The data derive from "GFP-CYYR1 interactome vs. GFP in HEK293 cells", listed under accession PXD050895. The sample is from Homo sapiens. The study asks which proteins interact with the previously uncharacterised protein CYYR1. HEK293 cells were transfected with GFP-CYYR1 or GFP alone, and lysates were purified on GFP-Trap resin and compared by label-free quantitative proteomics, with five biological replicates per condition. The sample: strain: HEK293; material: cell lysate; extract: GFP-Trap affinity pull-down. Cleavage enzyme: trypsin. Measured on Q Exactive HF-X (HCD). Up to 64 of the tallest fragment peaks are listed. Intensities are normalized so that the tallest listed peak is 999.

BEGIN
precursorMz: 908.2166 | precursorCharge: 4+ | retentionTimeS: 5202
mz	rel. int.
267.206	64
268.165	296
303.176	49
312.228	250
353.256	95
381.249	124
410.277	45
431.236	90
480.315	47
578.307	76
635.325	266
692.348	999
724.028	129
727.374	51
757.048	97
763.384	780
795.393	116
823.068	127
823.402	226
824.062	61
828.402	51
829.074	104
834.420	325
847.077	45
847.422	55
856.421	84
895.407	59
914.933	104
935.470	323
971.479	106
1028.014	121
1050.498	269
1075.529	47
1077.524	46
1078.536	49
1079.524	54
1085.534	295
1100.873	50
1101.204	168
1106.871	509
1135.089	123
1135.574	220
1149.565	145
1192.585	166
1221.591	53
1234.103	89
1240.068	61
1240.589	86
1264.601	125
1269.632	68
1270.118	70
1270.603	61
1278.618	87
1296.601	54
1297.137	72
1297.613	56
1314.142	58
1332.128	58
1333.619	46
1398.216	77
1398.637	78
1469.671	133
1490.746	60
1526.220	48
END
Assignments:
m/z 268.165: int(PGL)
m/z 303.176: y2+
m/z 312.228: b3+
m/z 381.249: int(PGLL)
m/z 431.236: y3+
m/z 578.307: y4+
m/z 635.325: y5+
m/z 692.348: y6+
m/z 763.384: y7+
m/z 834.420: y8+
m/z 935.470: y9+
m/z 1050.498: y10+
m/z 1106.871: y31+++
m/z 1149.565: y11+
m/z 1240.068: y22++
m/z 1264.601: y12+
m/z 1296.601: y23++
m/z 1332.128: y24++
m/z 1469.671: y27++
m/z 1490.746: y14+
m/z 1526.220: y28++
Candidates:
1. LVVPGLLGSMALSNHYRSEDLLDVDTAAGGFQQR (firm, 99%)
Formula: C158H253N45O51S
Monoisotopic mass: 3628.8308 Da
Organism: Homo sapiens
Observed mass: 3628.837 Da